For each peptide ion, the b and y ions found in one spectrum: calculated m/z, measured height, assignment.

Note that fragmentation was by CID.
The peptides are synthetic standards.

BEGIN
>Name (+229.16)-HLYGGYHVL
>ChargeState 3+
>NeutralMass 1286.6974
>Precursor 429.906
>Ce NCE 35
# mass/charge	abundance	label
184.618	0.010	y3++
231.170	0.070	y2
240.660	0.040	b2++
322.192	0.140	b3++
323.171	0.030	y6++
350.703	0.070	b4++
367.229	0.270	b1
368.229	0.060	y3
379.213	0.040	b5++
404.703	0.140	y7++
461.245	0.070	y8++
480.313	0.340	b2
529.274	1.000	b7++
531.293	0.020	y4
578.809	0.060	b8++
588.314	0.080	y5
643.377	0.020	b3
645.336	0.400	y6
808.399	0.080	y7
920.483	0.040	b6
921.483	0.030	y8
END

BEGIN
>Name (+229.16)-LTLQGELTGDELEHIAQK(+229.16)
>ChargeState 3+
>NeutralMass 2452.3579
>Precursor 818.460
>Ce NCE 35
# mass/charge	abundance	label
343.254	0.040	b1
376.276	0.190	y1
413.261	0.150	y5++
444.302	0.040	b2
477.782	0.020	y6++
504.334	0.190	y2
534.324	0.050	y7++
557.386	0.070	b3
575.371	1.000	y3
598.845	0.110	y8++
656.359	0.010	y9++
684.870	0.050	y10++
685.445	0.150	b4
688.456	0.380	y4
735.393	0.050	y11++
742.466	0.040	b5
791.936	0.040	y12++
825.514	0.120	y5
871.509	0.160	b6
883.462	0.450	b14++
884.968	0.040	y14++
940.004	0.230	b15++
948.997	0.010	y15++
954.557	0.110	y6
975.523	0.240	b16++
984.593	0.140	b7
1005.539	0.030	y16++
1039.552	0.130	b17++
1056.063	0.070	y17++
1067.641	0.040	y7
1085.640	0.070	b8
1142.662	0.030	b9
1196.684	0.010	y8
1257.689	0.140	b10
1368.732	0.020	y10
1386.731	0.080	b11
1499.815	0.050	b12
1628.858	0.200	b13
END

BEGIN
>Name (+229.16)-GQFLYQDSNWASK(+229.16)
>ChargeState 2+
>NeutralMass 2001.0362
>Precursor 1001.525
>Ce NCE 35
# mass/charge	abundance	label
287.192	0.020	b1
376.276	0.120	y1
415.250	0.170	b2
463.308	0.220	y2
534.345	0.360	y3
562.319	0.300	b3
675.403	0.400	b4
720.424	0.150	y4
720.870	0.040	y10++
794.404	0.010	y11++
834.467	0.090	y5
838.466	0.280	b5
921.499	1.000	y6
966.525	0.210	b6
1036.526	0.240	y7
1081.552	0.920	b7
1164.585	0.230	y8
1168.584	0.080	b8
1282.627	0.160	b9
1327.648	0.410	y9
1440.732	0.180	y10
1468.706	0.120	b10
1539.743	0.140	b11
1587.800	0.090	y11
1626.775	0.070	b12
1715.859	0.020	y12
END

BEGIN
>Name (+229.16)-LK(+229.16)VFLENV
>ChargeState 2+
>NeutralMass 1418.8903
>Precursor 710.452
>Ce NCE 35
# mass/charge	abundance	label
343.254	0.030	b1
474.256	0.200	y4
530.370	0.140	b5++
594.891	0.540	b6++
651.913	1.000	b7++
700.512	0.040	b2
799.581	0.030	b3
946.649	0.040	b4
1059.733	0.040	b5
1077.651	0.060	y7
1188.776	0.040	b6
END

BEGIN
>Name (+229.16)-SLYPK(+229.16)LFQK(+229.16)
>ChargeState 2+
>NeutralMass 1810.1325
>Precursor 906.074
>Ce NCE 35
# mass/charge	abundance	label
317.202	0.130	b1
376.276	0.110	y1
430.286	0.310	b2
504.334	0.080	y2
524.334	0.030	b5++
561.376	0.010	y5++
580.876	0.050	b6++
593.350	0.450	b3
609.902	0.500	y6++
651.403	0.150	y3
654.410	0.040	b7++
691.434	0.160	y7++
718.439	0.140	b8++
747.976	0.160	y8++
764.487	0.130	y4
1047.660	0.110	b5
1121.745	0.050	y5
1160.744	0.100	b6
1218.797	1.000	y6
1307.813	0.110	b7
1381.861	0.230	y7
1435.871	0.090	b8
1494.945	0.060	y8
END

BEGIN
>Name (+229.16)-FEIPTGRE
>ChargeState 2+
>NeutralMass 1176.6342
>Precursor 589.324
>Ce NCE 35
# mass/charge	abundance	label
361.183	0.026	y3
377.239	0.184	b1
506.281	1.000	b2
515.798	0.684	b7++
559.283	0.526	y5
619.365	0.816	b3
672.367	0.579	y6
716.418	0.026	b4
801.410	0.237	y7
817.466	0.158	b5
874.487	0.105	b6
END

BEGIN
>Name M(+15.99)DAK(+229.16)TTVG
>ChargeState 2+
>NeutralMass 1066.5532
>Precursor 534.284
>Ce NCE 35
# mass/charge	abundance	label
175.108	0.020	y2
263.070	0.050	b2
276.155	0.050	y3
334.107	0.030	b3
346.186	0.040	b4++
367.734	0.020	y5++
377.203	0.110	y4
396.710	0.050	b5++
403.253	0.070	y6++
447.234	0.400	b6++
460.766	0.040	y7++
496.768	1.000	b7++
691.365	0.110	b4
734.461	0.070	y5
792.412	0.080	b5
805.498	0.040	y6
893.460	0.050	b6
920.525	0.070	y7
END

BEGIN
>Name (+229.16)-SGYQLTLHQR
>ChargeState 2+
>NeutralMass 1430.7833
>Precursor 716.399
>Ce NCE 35
# mass/charge	abundance	label
303.178	0.110	y2
317.202	0.170	b1
327.688	0.020	y5++
374.224	0.160	b2
440.236	0.310	y3
448.259	0.010	y7++
529.791	0.030	y8++
537.287	0.310	b3
553.320	0.310	y4
558.301	0.030	y9++
565.314	0.400	b8++
629.343	0.790	b9++
654.368	0.510	y5
665.346	0.680	b4
767.452	0.380	y6
778.430	0.510	b5
879.477	0.780	b6
895.511	0.380	y7
992.561	1.000	b7
1058.574	0.170	y8
1115.596	0.550	y9
1129.620	0.440	b8
1257.679	0.490	b9
END

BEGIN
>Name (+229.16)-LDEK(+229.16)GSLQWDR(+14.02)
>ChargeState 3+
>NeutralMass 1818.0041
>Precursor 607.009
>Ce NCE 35
# mass/charge	abundance	label
189.135	0.120	y1
304.162	0.010	y2
343.254	0.050	b1
458.281	0.330	b2
472.794	0.090	b4++
490.241	0.020	y3
501.305	0.080	b5++
544.821	0.090	b6++
587.324	0.230	b3
601.363	0.290	b7++
616.851	0.070	y8++
618.299	0.030	y4
665.393	0.180	b8++
681.372	0.450	y9++
731.383	0.010	y5
738.886	0.150	y10++
758.432	0.050	b9++
815.946	1.000	b10++
818.416	0.080	y6
875.437	0.020	y7
1476.764	0.020	y10
END